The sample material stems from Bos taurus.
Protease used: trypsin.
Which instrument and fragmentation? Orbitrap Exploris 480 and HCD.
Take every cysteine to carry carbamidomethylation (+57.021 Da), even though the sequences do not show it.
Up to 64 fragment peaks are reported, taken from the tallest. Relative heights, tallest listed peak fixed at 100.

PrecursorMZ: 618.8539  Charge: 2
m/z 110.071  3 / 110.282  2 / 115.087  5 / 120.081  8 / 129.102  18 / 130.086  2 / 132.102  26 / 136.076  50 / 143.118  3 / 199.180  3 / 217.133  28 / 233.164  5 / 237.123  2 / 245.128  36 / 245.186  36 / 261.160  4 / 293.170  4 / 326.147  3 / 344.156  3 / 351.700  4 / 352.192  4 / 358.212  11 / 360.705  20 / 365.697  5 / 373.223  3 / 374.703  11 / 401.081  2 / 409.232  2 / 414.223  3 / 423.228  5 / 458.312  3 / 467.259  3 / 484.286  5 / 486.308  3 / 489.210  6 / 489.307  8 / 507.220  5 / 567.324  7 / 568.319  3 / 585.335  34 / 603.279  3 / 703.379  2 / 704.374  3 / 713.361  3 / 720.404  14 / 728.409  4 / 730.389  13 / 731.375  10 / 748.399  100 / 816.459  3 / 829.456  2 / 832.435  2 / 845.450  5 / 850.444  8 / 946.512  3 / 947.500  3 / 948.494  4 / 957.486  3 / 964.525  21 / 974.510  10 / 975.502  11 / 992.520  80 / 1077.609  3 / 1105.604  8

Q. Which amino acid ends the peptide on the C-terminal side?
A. Leucine or isoleucine, L/I.

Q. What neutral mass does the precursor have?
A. 1235.693 Da, where the mass equals 2 times (m/z − 1.00728).

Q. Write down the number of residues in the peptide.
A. Residue count: 11.

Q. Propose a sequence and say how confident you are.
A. KLGANTYPFLL (99%)

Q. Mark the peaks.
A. 120.081: imm F; 132.102: y1; 136.076: imm Y; 217.133: internal PF-CO; 233.164: internal FL-CO; 245.128: internal PF; 245.186: y2; 261.160: internal FL; 293.170: b6²⁺; 344.156: internal GANT; 358.212: internal PFL; 365.697: b7-H2O²⁺; 374.703: b7²⁺; 414.223: b8-H2O²⁺; 423.228: b8²⁺; 467.259: b5-NH3; 484.286: b5; 489.307: y4; 567.324: b6-H2O; 585.335: b6; 720.404: a7; 730.389: b7-H2O; 731.375: b7-NH3; 748.399: b7; 845.450: b8; 964.525: a9; 974.510: b9-H2O; 975.502: b9-NH3; 992.520: b9; 1077.609: a10; 1105.604: b10

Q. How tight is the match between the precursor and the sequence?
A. Calculated m/z 618.8530 implies an error of +1.5 ppm.

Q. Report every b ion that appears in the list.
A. b5, b6, b7, b8, b9 and b10.

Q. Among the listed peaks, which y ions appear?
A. y1, y2 and y4.

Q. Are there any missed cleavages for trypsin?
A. 1 left uncut: after K1.